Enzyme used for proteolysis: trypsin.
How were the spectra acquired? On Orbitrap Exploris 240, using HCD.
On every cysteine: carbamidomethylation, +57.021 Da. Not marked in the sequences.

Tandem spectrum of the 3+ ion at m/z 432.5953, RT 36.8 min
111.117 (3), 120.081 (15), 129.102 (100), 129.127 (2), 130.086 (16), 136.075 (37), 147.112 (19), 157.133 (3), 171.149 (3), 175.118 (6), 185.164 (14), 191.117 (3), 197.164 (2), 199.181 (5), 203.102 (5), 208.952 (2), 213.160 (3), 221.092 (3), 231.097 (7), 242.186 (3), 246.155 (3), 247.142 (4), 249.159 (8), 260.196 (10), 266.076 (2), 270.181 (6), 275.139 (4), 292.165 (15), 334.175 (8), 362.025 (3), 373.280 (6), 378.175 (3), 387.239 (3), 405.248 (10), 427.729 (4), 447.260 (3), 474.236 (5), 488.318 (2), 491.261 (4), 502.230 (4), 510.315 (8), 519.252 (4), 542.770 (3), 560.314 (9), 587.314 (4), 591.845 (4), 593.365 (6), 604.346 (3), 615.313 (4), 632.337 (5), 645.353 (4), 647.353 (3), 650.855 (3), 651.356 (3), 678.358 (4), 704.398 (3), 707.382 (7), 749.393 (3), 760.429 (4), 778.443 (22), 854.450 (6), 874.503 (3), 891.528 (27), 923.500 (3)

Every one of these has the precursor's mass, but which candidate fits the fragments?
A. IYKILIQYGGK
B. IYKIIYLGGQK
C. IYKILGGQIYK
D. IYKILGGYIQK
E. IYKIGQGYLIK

It's E: IYKIGQGYLIK. For the b and y ions, the match counts are 6 for A, 6 for B, 6 for C, 6 for D and 11 for E.

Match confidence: almost certain, 99%
Labelled peaks: y1-H2O 129.10, imm. Y 136.08, y8 891.53, y7 778.44, y1 147.11, y1-NH3 130.09, y2 260.20, b3 405.25, y9++ 510.32, int GYL 334.18, a2 249.16, y5 593.37, y3 373.28, y10++ 591.85, b7 760.43, y8-NH3 874.50, int GYLI 447.26, y2-H2O 242.19, b8 923.50, b3-H2O 387.24, y6-NH3 704.40